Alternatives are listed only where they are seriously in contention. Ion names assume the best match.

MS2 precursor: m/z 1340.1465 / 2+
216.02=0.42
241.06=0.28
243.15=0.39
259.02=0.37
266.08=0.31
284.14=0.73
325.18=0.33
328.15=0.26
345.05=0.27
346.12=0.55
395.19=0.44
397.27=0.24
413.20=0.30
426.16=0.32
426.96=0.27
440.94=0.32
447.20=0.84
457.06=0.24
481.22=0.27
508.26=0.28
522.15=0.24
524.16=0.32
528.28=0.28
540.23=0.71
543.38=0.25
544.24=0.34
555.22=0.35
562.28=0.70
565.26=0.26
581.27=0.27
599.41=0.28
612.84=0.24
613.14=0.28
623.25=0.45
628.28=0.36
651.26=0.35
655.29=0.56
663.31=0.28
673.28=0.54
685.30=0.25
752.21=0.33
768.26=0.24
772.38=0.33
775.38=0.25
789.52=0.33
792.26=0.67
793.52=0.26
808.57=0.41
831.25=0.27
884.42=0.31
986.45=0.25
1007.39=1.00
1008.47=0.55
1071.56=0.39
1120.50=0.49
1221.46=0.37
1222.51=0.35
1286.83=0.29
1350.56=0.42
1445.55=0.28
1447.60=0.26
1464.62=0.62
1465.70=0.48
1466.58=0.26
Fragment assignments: 346.12 -> y(3) +QAK, 447.20 -> y(4) +T, 562.28 -> y(5) +D, 792.26 -> y(7) +TE, 1007.39 -> y(9) +SQ, 1120.50 -> y(10) +I, 1221.46 -> y(11) +T, 1350.56 -> y(12) +E, 1464.62 -> y(13) +N, 544.24 -> b(5), 673.28 -> b(6) +E, 772.38 -> b(7) +V, 328.15 -> y(3)-18, 775.38 -> y(7)-17, 1447.60 -> y(13)-17, 284.14 -> b(3)-18, 397.27 -> b(4)-18, 655.29 -> b(6)-18, 1008.47 -> y(9) M+1, 1222.51 -> y(11) M+1, 1465.70 -> y(13) M+1
Putative IDs:
- LTSIEEVNTEVNETISQTEDTQAK	0.99
Modifications: none
Elemental formula: C110H183N29O48
Monoisotopic mass: 2678.2770 Da
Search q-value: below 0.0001
Residues the ladder does not order: L1-E5, N8-V11, S16-Q17, T18-E19, Q22-K24

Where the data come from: The specimen is from Trichodesmium erythraeum IMS101. Recorded for this sample: strain: IMS101. Protease: trypsin. For these measurements the instrument was Orbitrap Fusion. The fragment scans are low resolution (about ±0.5 m/z).